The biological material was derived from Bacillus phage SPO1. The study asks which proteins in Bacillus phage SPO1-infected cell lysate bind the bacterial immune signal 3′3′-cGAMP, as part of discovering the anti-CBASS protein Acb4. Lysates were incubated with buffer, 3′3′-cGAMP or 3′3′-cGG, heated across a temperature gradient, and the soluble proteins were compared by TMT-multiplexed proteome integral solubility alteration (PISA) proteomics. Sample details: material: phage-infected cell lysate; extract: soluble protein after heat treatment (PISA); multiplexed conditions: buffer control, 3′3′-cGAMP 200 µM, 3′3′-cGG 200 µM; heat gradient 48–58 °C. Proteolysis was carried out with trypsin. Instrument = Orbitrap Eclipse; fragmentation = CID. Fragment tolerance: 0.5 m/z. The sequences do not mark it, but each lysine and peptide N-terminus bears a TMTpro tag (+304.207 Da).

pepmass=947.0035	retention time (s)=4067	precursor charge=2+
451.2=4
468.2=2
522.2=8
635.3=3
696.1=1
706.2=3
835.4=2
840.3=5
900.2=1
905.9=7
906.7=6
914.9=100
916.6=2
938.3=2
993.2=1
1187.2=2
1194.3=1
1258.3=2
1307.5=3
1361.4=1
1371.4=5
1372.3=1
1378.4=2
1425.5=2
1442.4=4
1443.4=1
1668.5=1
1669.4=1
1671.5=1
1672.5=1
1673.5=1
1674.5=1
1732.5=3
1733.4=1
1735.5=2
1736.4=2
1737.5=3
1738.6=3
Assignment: YNNGM(+15.99)SAEAIAK
Match confidence: 0.99
Mods: oxidation on M5
Monoisotopic mass: 1891.9959 Da
Mass error: -1.8 ppm
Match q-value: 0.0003
Labelled peaks: 451.2: y1+; 522.2: y2+; 635.3: y3+; 706.2: y4+; 835.4: y5+; 1187.2: b8+; 1258.3: b9+; 1371.4: b10+; 1442.4: b11+; 1372.3: b10+ M+1; 1443.4: b11+ M+1